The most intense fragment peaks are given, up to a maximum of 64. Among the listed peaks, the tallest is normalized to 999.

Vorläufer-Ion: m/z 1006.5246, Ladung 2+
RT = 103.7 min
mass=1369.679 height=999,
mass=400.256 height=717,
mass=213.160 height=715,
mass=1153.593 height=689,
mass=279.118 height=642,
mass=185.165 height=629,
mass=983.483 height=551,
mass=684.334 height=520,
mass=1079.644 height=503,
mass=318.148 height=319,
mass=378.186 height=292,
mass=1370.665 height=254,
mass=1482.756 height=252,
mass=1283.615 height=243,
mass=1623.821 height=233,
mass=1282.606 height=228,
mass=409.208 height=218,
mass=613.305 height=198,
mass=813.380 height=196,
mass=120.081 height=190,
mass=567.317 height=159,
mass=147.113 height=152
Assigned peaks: 120.081 (immonium F), 147.113 (y1), 185.165 (a2), 213.160 (b2), 318.148 (internal LGM[+15.9949]), 409.208 (y3), 613.305 (y5), 684.334 (y6), 813.380 (y7), 983.483 (y9), 1153.593 (y11), 1369.679 (y13), 1482.756 (y14)
Suggested sequence: VILGM[+15.9949]LSEGLGLEAGFFDK (0.99)
Modified residues: oxidation on M5; Chemical formula: C92H146N20O28S; Mass error: +0.5 ppm; Bonds covered: 10 of 18; Measured neutral mass: 2011.035 Da; Residues the ladder does not order: V1-I2, L3-M5, S7-E8, G9-L10, G11-L12, G15-F16, F17-D18

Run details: This one is from Solanum lycopersicum. Experimental condition: strain: Micro-Tom; material: stamens from 10 mm floral buds. The proteins were cleaved with trypsin. The mass spectrometer was Q Exactive.